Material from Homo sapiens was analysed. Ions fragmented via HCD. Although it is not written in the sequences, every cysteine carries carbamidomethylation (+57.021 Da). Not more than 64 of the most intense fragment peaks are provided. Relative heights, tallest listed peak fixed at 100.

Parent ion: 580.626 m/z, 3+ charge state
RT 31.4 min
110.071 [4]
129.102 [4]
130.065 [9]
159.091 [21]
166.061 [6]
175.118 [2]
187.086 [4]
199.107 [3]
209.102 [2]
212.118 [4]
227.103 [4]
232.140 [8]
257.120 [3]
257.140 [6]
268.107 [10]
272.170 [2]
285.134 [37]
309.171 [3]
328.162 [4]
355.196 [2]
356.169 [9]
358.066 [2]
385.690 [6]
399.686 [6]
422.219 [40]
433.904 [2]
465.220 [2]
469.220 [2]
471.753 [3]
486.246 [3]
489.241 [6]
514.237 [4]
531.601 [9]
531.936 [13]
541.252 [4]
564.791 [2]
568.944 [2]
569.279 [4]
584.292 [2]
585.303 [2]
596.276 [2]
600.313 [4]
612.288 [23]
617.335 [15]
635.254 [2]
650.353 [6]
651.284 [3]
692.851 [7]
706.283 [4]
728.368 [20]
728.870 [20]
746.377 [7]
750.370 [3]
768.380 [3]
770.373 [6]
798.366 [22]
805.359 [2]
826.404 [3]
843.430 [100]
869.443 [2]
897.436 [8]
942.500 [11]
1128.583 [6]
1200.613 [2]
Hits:
* FHAGQAWVPEKQEGR, high, 99%
Modified residues: none; Share of listed intensity explained: 82%; Protein: Developmental pluripotency-associated protein 4 (DPPA4, Q7L190); Position in protein: 250-264; Organism: Homo sapiens; Neutral mass: 1738.856 Da; Order taken from the database: G4-Q5, Q12-E13
Interpreted peaks:
ion	m/z
y7	843.430
y7 2+	422.219
b2	285.134
b6	612.288
b7	798.366
Imm-W	159.091
y13 2+ iso1	728.870
y13 2+	728.368
y5	617.335
y14 3+ iso1	531.936
y8	942.500
y14 3+	531.601
b3	356.169
b8	897.436
y2	232.140
y12 2+	692.851
y6	746.377
a2	257.140
y9	1128.583
y4	489.241
a7	770.373
b7 2+	399.686
Imm-H	110.071
PE internal	227.103
AGQA internal	328.162
b5	541.252
y10 2+	600.313
y7-NH3	826.404
y5 2+	309.171
PE-CO internal	199.107
y8 2+	471.753
y1	175.118
y9 2+	564.791
a6	584.292
a8	869.443
HA internal	209.102
PEK internal	355.196